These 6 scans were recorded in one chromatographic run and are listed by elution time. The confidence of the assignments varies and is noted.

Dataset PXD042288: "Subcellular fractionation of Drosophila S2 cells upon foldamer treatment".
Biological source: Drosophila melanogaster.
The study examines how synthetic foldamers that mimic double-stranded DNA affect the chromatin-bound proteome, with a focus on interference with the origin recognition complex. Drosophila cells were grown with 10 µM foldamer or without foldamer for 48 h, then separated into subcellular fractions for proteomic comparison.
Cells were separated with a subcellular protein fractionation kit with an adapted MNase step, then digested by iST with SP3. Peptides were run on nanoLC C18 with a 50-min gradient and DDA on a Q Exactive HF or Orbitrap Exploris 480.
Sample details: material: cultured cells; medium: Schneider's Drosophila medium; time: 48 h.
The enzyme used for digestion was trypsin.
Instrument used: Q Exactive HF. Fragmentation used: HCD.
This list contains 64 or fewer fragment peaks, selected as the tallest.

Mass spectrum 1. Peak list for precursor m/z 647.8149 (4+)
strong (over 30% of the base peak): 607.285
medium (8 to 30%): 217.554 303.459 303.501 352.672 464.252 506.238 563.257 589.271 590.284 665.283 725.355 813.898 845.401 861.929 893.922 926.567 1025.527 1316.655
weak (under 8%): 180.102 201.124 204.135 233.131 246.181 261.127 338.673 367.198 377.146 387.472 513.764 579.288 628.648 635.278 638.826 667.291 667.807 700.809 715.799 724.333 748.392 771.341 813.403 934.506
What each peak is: 607.285 b5; 589.271 b5-H2O; 506.238 b4; 1025.527 y8; 893.922 y15++; 563.257 b10-NH3++; 845.401 y14++; 861.929 y15-CH4SO++; 1316.655 y11; 813.898 y14-CH4SO++ isotope; 352.672 b6++; 813.403 y14-CH4SO++; 579.288 a5; 748.392 y6-NH3; 628.648 y16+++; 246.181 y2
Likeliest peptide: RSFDTPPPPM(ox)EPGHPYYENIVK selected as M+1
Assignment confidence: 80%
Could also be: nothing close
Observed mass: 2587.230 Da (M+1 peak)

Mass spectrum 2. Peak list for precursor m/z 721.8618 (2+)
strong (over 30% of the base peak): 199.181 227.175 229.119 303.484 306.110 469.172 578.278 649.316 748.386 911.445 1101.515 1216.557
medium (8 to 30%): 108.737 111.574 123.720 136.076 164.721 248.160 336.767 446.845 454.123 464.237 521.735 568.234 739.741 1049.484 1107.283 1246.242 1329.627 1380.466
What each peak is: 199.181 a2; 1216.557 y10; 748.386 y7; 649.316 y6; 911.445 y8; 227.175 b2; 306.110 int. DW(kyn); 578.278 y5; 469.172 int. DW(kyn)Y; 1101.515 y9; 229.119 int. LD; 1329.627 y11; 136.076 immonium Y; 464.237 y4; 248.160 y2
Likeliest peptide: ILDW(kyn)YVANTDTK
Assignment confidence: 90%
Could also be: nothing close
Modifications: oxidation to kynurenine on W4 | Explained intensity: 70% | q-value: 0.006 | Observed mass: 1441.709 Da

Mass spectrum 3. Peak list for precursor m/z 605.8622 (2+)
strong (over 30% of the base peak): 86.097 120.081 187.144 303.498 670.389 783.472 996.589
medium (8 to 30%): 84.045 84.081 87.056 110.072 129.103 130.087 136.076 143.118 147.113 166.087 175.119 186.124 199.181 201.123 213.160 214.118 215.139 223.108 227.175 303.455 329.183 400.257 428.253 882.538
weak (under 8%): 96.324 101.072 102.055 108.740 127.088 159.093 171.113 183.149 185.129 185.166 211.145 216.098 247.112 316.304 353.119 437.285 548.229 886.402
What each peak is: 86.097 immonium L/I; 670.389 y6; 187.144 a2; 996.589 y9; 783.472 y7; 329.183 b3; 199.181 int. LI-CO; 215.139 b2; 428.253 b4; 87.056 immonium N; 214.118 int. NV; 186.124 int. NV-CO; 143.118 int. GL-CO; 882.538 y8; 400.257 a4; 227.175 int. LI; 213.160 int. VL; 185.166 int. VL-CO; 211.145 int. LP; 171.113 int. GL; 183.149 int. LP-CO
Likeliest peptide: TLNVLPGLIRD
Assignment confidence: 75%
Could also be: nothing close
Observed mass: 1209.710 Da

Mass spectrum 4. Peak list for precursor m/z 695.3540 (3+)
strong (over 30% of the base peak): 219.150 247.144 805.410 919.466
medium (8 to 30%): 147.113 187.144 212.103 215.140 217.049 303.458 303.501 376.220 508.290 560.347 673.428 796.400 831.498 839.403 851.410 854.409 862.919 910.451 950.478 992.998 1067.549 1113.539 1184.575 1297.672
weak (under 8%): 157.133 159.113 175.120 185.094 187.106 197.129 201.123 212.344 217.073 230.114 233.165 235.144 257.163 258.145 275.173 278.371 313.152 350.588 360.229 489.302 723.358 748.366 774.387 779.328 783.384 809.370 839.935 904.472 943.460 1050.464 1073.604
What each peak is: 805.410 y15++; 219.150 a2; 247.144 b2; 919.466 y17++; 560.347 y5; 187.144 int. TL-CO; 862.919 y16++; 796.400 y15-H2O++; 992.998 y18++; 215.140 int. TL; 1184.575 y11; 376.220 y3; 212.103 int. PN; 673.428 y6; 831.498 y8; 147.113 y1; 854.409 y16-NH3++; 910.451 y17-H2O++; 1297.672 y12; 258.145 y2-NH3; 201.123 int. LS; 489.302 y4; 313.152 int. PNT; 748.366 y14-NH3++; 257.163 y2-H2O; 275.173 y2; 197.129 int. TL-H2O; 360.229 b3; 230.114 int. TQ
Likeliest peptide: VFLDPNTLSEDGTIALTQK + a sodium ion in place of a proton (+21.982 Da) (site open)
Assignment confidence: 90%
Could also be: nothing close
Observed mass: 2083.040 Da

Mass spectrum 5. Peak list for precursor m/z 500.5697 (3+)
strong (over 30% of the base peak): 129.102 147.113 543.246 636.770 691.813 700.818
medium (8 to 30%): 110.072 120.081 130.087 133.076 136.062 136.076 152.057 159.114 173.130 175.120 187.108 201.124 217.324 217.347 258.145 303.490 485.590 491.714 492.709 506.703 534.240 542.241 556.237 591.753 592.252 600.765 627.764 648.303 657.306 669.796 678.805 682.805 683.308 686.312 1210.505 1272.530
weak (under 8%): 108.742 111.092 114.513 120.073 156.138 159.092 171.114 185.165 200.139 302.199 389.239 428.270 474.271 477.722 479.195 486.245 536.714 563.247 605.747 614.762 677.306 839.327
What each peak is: 700.818 y11++; 691.813 y11-H2O++; 543.246 y8++; 147.113 y1; 129.102 y1-H2O; 130.087 y1-NH3; 556.237 y4; 159.114 a2; 534.240 y8-H2O++; 173.130 int. SI-CO; 258.145 y2-H2O; 657.306 y10++; 648.303 y10-H2O++; 592.252 y9-NH3++; 187.108 b2; 201.124 int. SI; 600.765 y9++; 591.753 y9-H2O++; 159.092 immonium W; 389.239 y3
Likeliest peptide: VSIDWLTEEIEK, carrying a calcium ion in place of two protons (+37.947 Da) at an undetermined site
Assignment confidence: 90%
Could also be: nothing close
Observed mass: 1498.687 Da

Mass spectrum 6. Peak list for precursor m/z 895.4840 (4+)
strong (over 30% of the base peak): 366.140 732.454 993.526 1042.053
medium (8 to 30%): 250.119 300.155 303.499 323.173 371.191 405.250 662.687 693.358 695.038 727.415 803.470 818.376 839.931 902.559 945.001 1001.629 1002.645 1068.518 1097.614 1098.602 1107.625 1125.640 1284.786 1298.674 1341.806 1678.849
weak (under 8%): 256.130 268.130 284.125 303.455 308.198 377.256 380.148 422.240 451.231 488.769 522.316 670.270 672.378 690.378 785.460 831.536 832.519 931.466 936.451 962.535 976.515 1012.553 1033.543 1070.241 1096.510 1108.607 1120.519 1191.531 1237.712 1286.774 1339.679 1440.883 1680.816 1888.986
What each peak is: 1042.053 y19++; 993.526 y18++; 1678.849 y15; 300.155 b3; 839.931 y15++; 695.038 y19+++; 405.250 int. PPPL; 945.001 y17++; 1097.614 b11; 371.191 b4; 662.687 y18+++; 323.173 int. PPQ; 693.358 b7; 1068.518 y9; 818.376 y7; 1098.602 y20++; 931.466 y8; 1033.543 y19-NH3++; 1888.986 y17; 962.535 y27+++; 1339.679 y12; 308.198 int. PPL
Likeliest peptide: DAIAPPQPPPLPTSLPPPIPELSALHLSNQNAER selected as M+1
Assignment confidence: 90%
Could also be: nothing close
Modifications: none | Explained intensity: 51% | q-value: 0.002 | Observed mass: 3577.907 Da (M+1 peak)